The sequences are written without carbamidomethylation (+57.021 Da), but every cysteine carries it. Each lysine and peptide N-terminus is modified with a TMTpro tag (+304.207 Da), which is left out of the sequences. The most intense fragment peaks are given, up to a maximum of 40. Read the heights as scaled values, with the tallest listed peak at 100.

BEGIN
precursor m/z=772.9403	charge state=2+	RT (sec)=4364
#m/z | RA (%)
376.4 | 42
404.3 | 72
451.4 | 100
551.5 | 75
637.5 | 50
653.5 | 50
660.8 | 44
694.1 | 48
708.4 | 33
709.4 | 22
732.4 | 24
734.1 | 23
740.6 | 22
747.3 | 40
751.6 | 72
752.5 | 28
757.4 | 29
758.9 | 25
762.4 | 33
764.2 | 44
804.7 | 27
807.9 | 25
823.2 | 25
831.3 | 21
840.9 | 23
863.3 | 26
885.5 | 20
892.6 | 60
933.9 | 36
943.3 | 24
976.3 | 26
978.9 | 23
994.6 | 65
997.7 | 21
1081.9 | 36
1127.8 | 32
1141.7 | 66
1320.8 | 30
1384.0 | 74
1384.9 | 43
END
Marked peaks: [(376.4, "a_1"), (404.3, "b_1"), (451.4, "y_1"), (551.5, "b_2"), (653.5, "y_3"), (764.2, "prec-H2O^2+"), (892.6, "b_5"), (994.6, "y_6"), (1141.7, "y_7")]
Top hit: VFPEDMAK, very likely, 95%
Chemical formula: C58[13C]14H115N11[15N]4O19S
Calculated monoisotopic mass: 1543.8565 Da
Protein: Mediator of RNA polymerase II transcription subunit 10 (MED10, Q9BTT4)
Location: 116-123
Taxon: Homo sapiens

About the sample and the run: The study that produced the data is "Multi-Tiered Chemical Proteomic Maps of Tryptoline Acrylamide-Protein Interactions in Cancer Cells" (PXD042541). The sample was obtained from Homo sapiens. Sample conditions: strain: Ramos; material: cells. The digestion used trypsin. For these spectra the fragmentation method was CID. Low-resolution MS/MS; allow 0.5 m/z on fragment masses.